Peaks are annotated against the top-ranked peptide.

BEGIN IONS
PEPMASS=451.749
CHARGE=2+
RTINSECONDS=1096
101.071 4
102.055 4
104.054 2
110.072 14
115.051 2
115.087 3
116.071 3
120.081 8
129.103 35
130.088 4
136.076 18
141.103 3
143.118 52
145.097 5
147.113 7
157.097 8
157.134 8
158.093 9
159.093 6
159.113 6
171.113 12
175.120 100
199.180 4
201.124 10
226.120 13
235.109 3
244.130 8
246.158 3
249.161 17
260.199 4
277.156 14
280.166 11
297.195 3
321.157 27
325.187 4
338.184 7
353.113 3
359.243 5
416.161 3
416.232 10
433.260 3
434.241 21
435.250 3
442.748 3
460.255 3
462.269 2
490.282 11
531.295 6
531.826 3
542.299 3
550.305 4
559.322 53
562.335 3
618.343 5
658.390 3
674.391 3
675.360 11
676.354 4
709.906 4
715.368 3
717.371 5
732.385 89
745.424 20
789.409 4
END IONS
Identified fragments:
* 175.120 = y_1
* 246.158 = y_2
* 359.243 = y_3
* 490.282 = y_4
* 618.343 = y_5
* 675.360 = y_6
* 338.184 = y_6^2+
* 732.385 = y_7
* 171.113 = b_2
* 158.093 = y_1-NH3
* 715.368 = y_7-NH3
* 143.118 = a_2
* 442.748 = precursor-H2O^2+
* 115.051 = int. GG
* 101.071 = imm. Q
* 104.054 = imm. M
ID: GIGGQMLAR (0.99)
Mods: none
Molecular formula: C37H67N13O11S
Monoisotopic mass: 901.4804 Da
Explained intensity: 44%
Bond coverage: 7 of 8
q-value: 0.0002
Protein: Fructose-1,6-bisphosphatase (glpX, Q72BU5)
Measured neutral mass: 901.483 Da
Stretches of unproven order: G1-I2
Probable second peptide in the scan: GVSVPSISR, charge 2, m/z 451.26; its peaks: b_2 157.097, b_3 244.130, y_4 462.269, y_5 559.322, y_6 658.390, y_7 745.424

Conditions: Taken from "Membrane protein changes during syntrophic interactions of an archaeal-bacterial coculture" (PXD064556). Species in the dataset: Nitratidesulfovibrio vulgaris str. Hildenborough and Methanococcus maripaludis S2. Sample details: material: whole cells; medium: CCMA medium, anaerobic, 37 °C; time: stationary phase. The proteins were cleaved with trypsin. Mass spectrometer: Orbitrap Exploris 480. Fragmentation method: HCD.